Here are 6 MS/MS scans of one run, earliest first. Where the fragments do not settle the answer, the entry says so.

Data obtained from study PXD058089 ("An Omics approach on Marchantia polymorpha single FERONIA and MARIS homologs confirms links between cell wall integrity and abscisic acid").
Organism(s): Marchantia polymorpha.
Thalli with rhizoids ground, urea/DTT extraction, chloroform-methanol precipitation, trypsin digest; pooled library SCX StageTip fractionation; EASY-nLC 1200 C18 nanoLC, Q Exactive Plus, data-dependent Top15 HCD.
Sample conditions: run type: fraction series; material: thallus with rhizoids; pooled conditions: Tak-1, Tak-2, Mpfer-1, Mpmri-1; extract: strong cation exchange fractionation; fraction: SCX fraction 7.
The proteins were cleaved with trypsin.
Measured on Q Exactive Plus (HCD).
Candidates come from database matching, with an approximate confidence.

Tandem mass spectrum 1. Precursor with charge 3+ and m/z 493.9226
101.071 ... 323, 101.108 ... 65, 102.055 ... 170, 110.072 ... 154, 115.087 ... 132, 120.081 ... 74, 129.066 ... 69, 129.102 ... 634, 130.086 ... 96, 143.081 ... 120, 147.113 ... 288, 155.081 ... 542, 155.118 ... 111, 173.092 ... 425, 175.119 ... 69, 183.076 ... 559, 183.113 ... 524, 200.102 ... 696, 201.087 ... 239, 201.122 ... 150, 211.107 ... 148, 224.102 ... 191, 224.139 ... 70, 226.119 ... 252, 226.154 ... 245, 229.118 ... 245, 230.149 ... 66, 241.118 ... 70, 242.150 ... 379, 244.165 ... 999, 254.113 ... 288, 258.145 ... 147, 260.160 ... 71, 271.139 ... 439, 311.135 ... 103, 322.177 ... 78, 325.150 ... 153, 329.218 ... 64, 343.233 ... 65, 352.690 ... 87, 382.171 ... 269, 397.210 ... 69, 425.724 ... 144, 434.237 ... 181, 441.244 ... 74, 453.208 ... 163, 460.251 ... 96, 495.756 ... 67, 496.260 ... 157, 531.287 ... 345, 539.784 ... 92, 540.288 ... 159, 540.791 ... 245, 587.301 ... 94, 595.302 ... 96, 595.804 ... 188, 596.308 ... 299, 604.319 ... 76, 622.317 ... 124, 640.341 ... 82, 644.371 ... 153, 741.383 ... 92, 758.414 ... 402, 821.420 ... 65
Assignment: no confident match

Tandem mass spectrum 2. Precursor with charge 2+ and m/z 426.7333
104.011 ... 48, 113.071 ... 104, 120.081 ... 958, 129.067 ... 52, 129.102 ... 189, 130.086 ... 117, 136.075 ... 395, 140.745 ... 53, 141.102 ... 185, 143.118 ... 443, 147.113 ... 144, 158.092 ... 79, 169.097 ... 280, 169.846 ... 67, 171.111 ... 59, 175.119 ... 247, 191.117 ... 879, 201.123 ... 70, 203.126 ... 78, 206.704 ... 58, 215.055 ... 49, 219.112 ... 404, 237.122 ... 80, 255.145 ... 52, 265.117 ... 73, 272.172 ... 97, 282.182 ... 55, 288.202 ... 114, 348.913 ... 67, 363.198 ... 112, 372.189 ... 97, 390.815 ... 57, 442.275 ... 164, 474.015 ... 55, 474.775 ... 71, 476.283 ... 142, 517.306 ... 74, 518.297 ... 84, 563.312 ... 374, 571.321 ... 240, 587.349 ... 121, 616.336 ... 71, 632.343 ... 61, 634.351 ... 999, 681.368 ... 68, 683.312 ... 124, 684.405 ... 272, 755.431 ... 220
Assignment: AFASLTSR
ID confidence: good, 90%
Modifications: none; Calculated mass: 851.4501 Da; Share of listed intensity explained: 49%; Residues whose order the peaks leave open: A1-F2, T6-S7
Fragment ions:
104.011 ... 48 none, 113.071 ... 104 none, 120.081 ... 958 Imm-F, 129.067 ... 52 none, 129.102 ... 189 none, 130.086 ... 117 none, 136.075 ... 395 none, 140.745 ... 53 none, 141.102 ... 185 none, 143.118 ... 443 none, 147.113 ... 144 none, 158.092 ... 79 y(1)-NH3, 169.097 ... 280 none, 169.846 ... 67 none, 171.111 ... 59 none, 175.119 ... 247 y(1), 191.117 ... 879 a(2), 201.123 ... 70 internal-SL, 203.126 ... 78 none, 206.704 ... 58 none, 215.055 ... 49 none, 219.112 ... 404 b(2), 237.122 ... 80 none, 255.145 ... 52 none, 265.117 ... 73 none, 272.172 ... 97 none, 282.182 ... 55 none, 288.202 ... 114 none, 348.913 ... 67 none, 363.198 ... 112 y(3), 372.189 ... 97 none, 390.815 ... 57 none, 442.275 ... 164 none, 474.015 ... 55 none, 474.775 ... 71 none, 476.283 ... 142 y(4), 517.306 ... 74 none, 518.297 ... 84 none, 563.312 ... 374 y(5), 571.321 ... 240 none, 587.349 ... 121 none, 616.336 ... 71 y(6)-H2O, 632.343 ... 61 none, 634.351 ... 999 y(6), 681.368 ... 68 none, 683.312 ... 124 none, 684.405 ... 272 none, 755.431 ... 220 none

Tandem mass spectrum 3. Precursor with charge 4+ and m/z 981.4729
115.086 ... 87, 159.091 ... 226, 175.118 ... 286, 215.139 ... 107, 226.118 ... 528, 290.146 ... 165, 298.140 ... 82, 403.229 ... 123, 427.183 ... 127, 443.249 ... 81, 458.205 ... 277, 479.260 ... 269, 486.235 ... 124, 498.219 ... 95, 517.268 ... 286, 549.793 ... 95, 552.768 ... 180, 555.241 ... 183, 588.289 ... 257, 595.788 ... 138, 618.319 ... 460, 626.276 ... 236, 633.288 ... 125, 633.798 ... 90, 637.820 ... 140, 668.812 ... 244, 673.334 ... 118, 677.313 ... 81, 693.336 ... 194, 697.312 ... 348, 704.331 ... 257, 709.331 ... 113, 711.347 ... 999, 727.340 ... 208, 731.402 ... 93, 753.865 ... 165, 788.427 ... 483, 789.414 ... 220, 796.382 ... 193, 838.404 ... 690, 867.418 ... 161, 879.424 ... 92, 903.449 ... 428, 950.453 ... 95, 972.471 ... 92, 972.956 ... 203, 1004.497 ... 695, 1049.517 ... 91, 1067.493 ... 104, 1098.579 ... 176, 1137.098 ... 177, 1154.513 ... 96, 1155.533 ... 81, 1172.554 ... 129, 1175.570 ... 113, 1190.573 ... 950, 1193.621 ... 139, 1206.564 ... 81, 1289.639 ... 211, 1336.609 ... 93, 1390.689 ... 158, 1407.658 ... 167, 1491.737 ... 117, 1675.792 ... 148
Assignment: not identified

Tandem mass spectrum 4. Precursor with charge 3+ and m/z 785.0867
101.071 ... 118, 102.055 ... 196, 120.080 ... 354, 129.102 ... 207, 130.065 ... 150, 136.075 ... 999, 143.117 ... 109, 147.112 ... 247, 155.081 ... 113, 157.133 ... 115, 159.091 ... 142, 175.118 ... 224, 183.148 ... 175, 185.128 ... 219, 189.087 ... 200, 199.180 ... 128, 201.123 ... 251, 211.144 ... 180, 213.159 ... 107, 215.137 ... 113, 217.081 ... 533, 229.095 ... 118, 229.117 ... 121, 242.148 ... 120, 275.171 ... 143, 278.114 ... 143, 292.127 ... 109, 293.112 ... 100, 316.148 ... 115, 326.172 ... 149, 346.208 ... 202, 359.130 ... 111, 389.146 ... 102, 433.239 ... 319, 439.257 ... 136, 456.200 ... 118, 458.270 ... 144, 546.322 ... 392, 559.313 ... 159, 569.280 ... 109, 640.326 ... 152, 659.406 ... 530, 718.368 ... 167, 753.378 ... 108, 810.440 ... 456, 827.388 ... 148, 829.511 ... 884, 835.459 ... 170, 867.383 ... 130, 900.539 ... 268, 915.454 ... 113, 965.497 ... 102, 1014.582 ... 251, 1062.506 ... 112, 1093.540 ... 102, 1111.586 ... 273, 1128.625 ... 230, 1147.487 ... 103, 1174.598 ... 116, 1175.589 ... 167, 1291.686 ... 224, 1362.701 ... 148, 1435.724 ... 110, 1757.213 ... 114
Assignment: SEVGTLALGYAYNNAGLLLSAGAK
ID confidence: firm, 99%
Modifications: none; Calculated mass: 2352.2325 Da; Share of listed intensity explained: 60%; Residues whose order the peaks leave open: S1-E2, G4-A11, G16-L17, G22-A23
Fragment ions:
101.071 ... 118 none, 102.055 ... 196 Imm-E, 120.080 ... 354 none, 129.102 ... 207 y(1)-H2O, 130.065 ... 150 none, 136.075 ... 999 Imm-Y, 143.117 ... 109 none, 147.112 ... 247 y(1), 155.081 ... 113 none, 157.133 ... 115 internal-LA-CO, 159.091 ... 142 none, 175.118 ... 224 none, 183.148 ... 175 none, 185.128 ... 219 internal-LA, 189.087 ... 200 a(2), 199.180 ... 128 none, 201.123 ... 251 y(2)-NH3, 211.144 ... 180 none, 213.159 ... 107 none, 215.137 ... 113 internal-TL, 217.081 ... 533 b(2), 229.095 ... 118 none, 229.117 ... 121 internal-EV, 242.148 ... 120 internal-ALG, 275.171 ... 143 y(3), 278.114 ... 143 internal-YN, 292.127 ... 109 internal-GYA, 293.112 ... 100 none, 316.148 ... 115 b(3), 326.172 ... 149 none, 346.208 ... 202 y(4), 359.130 ... 111 none, 389.146 ... 102 none, 433.239 ... 319 y(5), 439.257 ... 136 none, 456.200 ... 118 none, 458.270 ... 144 none, 546.322 ... 392 y(6), 559.313 ... 159 none, 569.280 ... 109 none, 640.326 ... 152 b(7)-H2O, 659.406 ... 530 y(7), 718.368 ... 167 none, 753.378 ... 108 none, 810.440 ... 456 b(9)-H2O, 827.388 ... 148 none, 829.511 ... 884 y(9), 835.459 ... 170 none, 867.383 ... 130 none, 900.539 ... 268 y(10), 915.454 ... 113 none, 965.497 ... 102 none, 1014.582 ... 251 y(11), 1062.506 ... 112 none, 1093.540 ... 102 none, 1111.586 ... 273 none, 1128.625 ... 230 y(12), 1147.487 ... 103 none, 1174.598 ... 116 none, 1175.589 ... 167 none, 1291.686 ... 224 y(13), 1362.701 ... 148 none, 1435.724 ... 110 none, 1757.213 ... 114 none

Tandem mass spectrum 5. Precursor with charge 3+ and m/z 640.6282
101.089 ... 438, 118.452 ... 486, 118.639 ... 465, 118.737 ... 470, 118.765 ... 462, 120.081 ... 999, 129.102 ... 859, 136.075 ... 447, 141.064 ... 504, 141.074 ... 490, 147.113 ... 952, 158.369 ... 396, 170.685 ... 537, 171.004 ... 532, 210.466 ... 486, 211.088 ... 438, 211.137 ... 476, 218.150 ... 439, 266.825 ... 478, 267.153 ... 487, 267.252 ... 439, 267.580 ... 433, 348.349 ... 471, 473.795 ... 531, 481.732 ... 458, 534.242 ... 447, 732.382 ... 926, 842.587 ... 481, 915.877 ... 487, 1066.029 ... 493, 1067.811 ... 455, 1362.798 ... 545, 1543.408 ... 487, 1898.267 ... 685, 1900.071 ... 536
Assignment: none found

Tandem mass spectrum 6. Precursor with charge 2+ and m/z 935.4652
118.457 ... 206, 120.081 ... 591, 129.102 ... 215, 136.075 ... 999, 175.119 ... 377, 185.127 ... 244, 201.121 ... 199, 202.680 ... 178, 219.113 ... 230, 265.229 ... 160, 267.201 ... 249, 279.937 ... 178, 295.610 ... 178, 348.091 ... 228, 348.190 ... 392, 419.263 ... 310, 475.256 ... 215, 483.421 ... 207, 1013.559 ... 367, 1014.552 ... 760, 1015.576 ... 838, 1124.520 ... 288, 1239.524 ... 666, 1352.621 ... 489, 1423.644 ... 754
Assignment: none found